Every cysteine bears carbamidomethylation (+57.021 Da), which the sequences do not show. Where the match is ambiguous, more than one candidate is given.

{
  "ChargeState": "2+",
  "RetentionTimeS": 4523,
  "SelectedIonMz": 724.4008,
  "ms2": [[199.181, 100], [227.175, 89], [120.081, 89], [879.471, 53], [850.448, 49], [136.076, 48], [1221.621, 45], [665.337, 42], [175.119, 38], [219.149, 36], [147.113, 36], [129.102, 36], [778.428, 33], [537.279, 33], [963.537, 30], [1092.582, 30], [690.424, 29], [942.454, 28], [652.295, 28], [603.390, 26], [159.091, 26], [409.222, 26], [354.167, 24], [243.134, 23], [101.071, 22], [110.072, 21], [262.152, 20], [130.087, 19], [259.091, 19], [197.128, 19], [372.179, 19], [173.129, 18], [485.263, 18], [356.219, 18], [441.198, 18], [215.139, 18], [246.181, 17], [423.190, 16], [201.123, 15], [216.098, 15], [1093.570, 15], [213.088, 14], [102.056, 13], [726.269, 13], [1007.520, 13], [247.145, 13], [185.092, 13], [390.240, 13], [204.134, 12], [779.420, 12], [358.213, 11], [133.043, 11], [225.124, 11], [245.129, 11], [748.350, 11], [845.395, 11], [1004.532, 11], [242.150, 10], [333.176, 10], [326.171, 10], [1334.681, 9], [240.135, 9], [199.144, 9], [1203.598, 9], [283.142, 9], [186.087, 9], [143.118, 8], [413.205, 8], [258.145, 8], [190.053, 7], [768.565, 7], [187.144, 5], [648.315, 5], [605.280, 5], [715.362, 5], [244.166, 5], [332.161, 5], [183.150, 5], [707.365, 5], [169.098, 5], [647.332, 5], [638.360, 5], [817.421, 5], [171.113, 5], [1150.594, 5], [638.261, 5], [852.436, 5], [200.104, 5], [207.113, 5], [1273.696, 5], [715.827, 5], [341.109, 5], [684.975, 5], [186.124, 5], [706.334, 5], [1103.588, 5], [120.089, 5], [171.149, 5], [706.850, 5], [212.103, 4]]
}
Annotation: 147.11 -> y1 | 246.18 -> y2 | 603.39 -> y5 | 690.42 -> y6 | 850.45 -> y7 | 963.54 -> y8 | 1092.58 -> y9 | 1221.62 -> y10 | 1334.68 -> y11 | 227.18 -> b2 | 356.22 -> b3 | 485.26 -> b4 | 845.40 -> b7 | 942.45 -> b8 | 129.10 -> y1-H2O | 130.09 -> y1-NH3 | 1203.60 -> y10-H2O | 199.18 -> a2 | 332.16 -> int SPF | 354.17 -> int LEE-H2O | 358.21 -> int PFI | 372.18 -> int LEE | 102.06 -> imm E | 120.08 -> imm F | 133.04 -> imm C(cam)
Top hit: ILEELCSPFIVK, probability 0.99
Modifications: only the fixed ones
Elemental formula: C67H110N14O19S
Precursor error: +5.4 ppm
Matched intensity: 44%
Measured neutral mass: 1446.787 Da
Order taken from the database: F9-I10

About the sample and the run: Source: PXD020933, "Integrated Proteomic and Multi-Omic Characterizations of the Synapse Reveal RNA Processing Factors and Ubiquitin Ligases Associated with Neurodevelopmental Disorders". The study's record names Homo sapiens and Mus musculus. Digested with trypsin. The mass spectrometer used was Q Exactive, with HCD as the fragmentation method.